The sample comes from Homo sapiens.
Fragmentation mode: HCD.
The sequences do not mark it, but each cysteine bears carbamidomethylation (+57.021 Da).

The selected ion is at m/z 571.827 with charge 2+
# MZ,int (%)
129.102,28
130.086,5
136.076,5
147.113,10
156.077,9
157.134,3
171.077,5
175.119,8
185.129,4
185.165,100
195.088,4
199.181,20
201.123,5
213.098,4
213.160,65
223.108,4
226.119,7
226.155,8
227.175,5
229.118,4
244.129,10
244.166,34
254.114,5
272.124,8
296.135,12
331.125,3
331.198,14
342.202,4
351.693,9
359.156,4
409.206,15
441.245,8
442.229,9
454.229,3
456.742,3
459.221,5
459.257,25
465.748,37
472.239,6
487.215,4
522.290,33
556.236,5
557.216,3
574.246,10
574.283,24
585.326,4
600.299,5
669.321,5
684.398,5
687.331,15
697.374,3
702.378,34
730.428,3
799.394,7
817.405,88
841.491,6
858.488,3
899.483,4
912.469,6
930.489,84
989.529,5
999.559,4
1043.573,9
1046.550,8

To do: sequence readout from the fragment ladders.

The 2+ precursor at m/z 571.827 corresponds to a neutral mass of 1141.639 Da.

The y-ion series, read from the C-terminus, with a start of 19.018 (water plus a proton):
y1 147.113: +128.095 = K
y2 244.166: +97.053 = P
y3 331.198: +87.032 = S
y4 459.257: +128.059 = Q
y5 574.283: +115.026 = D
y6 702.378: +128.095 = K
y7 817.405: +115.027 = D
y8 930.489: +113.084 = L/I
y9 1043.573: +113.084 = L/I
What is left from the last y ion to MH+: 99.07 = V

b series, N-terminal residue first, counted from a proton (1.007):
b2 213.160: +212.153 = a mass that would fit L/I + V
b(n) 684.398: +471.238 = residues left unassigned
b(n) 899.483: +215.085 = a mass that would fit N + T, or Q + S
Last b -> MH+ - H2O (whole peptide): 225.15 = a mass that would fit K + P

matched_peptide = VLIDKDQSPK; calculated_mass = 1141.634 Da. Telling L from I takes more than these masses.

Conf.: very high, 99%
Ion assignments: [(129.10, "y1-H2O"), (130.09, "y1-NH3"), (147.11, "y1"), (185.17, "a2"), (199.18, "internal LI-CO"), (201.12, "internal ID-CO"), (213.16, "b2"), (226.16, "y2-H2O"), (227.18, "internal LI"), (229.12, "internal ID"), (244.13, "internal DK"), (244.17, "y2"), (331.13, "internal DQS"), (331.20, "y3"), (342.20, "internal LID"), (351.69, "y6++"), (359.16, "internal DKD"), (409.21, "y7++"), (441.25, "y4-H2O"), (442.23, "y4-NH3"), (456.74, "y8-H2O++"), (459.22, "internal KDQS"), (459.26, "y4"), (465.75, "y8++"), (472.24, "internal IDKD"), (487.22, "internal DKDQ"), (522.29, "y9++"), (574.28, "y5"), (684.40, "b6"), (702.38, "y6"), (799.39, "y7-H2O"), (817.41, "y7"), (899.48, "b8"), (930.49, "y8"), (1043.57, "y9")]